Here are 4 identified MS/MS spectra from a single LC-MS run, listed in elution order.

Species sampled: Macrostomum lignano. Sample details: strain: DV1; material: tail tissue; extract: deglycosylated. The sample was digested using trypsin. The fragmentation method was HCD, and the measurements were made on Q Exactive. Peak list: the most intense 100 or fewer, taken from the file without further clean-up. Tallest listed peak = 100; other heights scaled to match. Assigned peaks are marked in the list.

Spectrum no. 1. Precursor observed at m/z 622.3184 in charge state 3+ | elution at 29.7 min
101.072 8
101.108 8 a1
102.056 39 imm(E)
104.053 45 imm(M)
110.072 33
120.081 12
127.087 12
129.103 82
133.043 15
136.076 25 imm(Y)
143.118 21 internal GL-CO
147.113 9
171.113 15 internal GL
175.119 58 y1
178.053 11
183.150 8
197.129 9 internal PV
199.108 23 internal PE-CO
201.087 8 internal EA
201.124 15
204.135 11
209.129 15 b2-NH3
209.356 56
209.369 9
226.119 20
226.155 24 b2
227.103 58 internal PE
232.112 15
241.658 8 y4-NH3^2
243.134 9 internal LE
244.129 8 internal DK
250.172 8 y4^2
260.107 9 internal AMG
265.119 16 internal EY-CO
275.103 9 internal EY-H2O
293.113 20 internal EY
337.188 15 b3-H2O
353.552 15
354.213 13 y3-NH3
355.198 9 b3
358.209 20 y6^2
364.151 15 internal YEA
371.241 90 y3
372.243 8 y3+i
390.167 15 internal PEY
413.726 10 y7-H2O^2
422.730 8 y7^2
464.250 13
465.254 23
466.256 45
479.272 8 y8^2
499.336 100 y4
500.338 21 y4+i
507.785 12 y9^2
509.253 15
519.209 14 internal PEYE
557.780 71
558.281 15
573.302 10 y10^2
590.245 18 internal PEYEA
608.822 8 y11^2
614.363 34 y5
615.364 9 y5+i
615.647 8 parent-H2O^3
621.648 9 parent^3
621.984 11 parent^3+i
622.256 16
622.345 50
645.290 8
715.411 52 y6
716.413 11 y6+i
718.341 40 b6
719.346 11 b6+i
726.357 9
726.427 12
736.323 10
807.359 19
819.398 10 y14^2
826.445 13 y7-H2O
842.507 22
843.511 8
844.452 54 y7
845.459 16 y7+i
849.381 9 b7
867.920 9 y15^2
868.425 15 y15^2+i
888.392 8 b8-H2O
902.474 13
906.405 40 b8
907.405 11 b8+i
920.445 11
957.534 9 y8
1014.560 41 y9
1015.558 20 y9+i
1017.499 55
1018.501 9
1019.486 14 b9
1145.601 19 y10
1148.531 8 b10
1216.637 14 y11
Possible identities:
  KPEYEAMGLETDKPVR isolated at M+2 (very strong, 99%)
Molecular formula: C81H131N21O27S

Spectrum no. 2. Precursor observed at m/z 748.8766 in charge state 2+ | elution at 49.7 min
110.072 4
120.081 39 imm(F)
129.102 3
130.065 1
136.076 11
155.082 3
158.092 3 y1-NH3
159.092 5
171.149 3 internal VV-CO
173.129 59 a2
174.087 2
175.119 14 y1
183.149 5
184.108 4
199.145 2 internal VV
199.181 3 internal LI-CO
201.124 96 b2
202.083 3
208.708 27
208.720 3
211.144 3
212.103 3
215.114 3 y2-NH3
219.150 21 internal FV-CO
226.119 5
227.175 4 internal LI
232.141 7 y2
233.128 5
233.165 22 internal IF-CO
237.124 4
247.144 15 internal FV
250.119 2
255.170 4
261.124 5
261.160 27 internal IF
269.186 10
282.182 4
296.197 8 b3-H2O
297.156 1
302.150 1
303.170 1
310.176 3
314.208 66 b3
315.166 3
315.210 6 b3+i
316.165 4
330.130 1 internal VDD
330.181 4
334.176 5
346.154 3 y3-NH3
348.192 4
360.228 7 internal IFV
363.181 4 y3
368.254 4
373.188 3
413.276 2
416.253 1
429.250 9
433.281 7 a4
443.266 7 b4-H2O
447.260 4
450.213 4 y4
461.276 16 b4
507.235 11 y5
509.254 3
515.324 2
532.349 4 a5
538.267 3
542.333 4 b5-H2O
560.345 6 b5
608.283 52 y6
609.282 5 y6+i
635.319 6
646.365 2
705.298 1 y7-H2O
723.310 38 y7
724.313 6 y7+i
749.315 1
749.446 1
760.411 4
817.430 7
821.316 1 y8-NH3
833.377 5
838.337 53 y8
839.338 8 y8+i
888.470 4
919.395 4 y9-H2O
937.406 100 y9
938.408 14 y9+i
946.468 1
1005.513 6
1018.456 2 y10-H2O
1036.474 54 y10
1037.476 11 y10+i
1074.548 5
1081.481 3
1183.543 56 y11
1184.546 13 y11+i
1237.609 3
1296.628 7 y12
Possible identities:
  SLIFVVDDTGSMGR (very strong, 99%)
Molecular formula: C64H105N17O22S | Precursor error: +3.0 ppm

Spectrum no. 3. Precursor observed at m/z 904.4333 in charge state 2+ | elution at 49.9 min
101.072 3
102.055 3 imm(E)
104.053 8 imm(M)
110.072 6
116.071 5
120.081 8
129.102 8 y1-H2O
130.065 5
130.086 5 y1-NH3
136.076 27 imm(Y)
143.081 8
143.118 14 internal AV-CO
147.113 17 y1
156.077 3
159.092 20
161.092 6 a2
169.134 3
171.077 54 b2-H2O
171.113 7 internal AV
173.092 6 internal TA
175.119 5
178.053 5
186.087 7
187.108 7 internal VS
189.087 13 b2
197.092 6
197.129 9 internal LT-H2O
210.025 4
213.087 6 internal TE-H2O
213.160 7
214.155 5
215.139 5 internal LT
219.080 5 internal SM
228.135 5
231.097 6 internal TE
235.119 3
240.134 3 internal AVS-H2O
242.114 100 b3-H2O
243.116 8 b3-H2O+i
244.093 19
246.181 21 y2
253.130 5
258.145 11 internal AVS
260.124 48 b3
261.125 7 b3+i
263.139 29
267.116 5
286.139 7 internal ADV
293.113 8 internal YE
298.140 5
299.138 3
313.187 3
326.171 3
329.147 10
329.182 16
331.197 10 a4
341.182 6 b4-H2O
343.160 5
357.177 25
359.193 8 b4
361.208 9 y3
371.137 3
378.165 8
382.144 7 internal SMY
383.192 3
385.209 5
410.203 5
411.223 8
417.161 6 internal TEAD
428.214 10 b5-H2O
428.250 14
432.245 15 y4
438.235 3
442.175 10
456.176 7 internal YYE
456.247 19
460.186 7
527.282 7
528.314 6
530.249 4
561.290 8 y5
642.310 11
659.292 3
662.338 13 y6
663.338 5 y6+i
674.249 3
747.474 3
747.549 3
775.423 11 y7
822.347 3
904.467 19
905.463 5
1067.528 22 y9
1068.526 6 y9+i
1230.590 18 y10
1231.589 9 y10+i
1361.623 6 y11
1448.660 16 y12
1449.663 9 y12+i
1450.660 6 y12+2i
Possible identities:
  STAVSMYYELTEADVK isolated at M+1 (very strong, 99%)
Molecular formula: C79H123N17O29S

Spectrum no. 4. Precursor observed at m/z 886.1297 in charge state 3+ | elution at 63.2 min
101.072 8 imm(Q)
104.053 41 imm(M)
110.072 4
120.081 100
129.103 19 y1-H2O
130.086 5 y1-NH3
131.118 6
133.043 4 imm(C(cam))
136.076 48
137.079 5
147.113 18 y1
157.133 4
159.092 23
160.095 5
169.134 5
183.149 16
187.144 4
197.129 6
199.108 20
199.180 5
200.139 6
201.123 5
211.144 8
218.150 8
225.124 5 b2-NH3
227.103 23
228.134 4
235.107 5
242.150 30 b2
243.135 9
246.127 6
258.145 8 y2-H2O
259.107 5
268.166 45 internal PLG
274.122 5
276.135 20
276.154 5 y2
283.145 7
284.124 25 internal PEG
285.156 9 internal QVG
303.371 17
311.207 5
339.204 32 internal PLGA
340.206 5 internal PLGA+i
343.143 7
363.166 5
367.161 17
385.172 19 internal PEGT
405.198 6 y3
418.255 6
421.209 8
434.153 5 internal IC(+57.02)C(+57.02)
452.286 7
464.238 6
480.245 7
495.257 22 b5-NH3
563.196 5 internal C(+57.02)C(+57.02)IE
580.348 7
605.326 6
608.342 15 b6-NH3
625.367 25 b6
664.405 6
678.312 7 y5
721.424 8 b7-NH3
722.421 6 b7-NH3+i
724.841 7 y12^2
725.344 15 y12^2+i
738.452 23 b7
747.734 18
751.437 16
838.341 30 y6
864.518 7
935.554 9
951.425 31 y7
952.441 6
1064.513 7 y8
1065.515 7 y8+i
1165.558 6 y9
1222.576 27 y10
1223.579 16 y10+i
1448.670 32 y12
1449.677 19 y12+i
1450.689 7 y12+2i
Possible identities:
  LQVGNILPLGAMPEGTIIC(+57.02)C(+57.02)IEEK isolated at M+1 (very strong, 99%)
Molecular formula: C115H195N29O36S3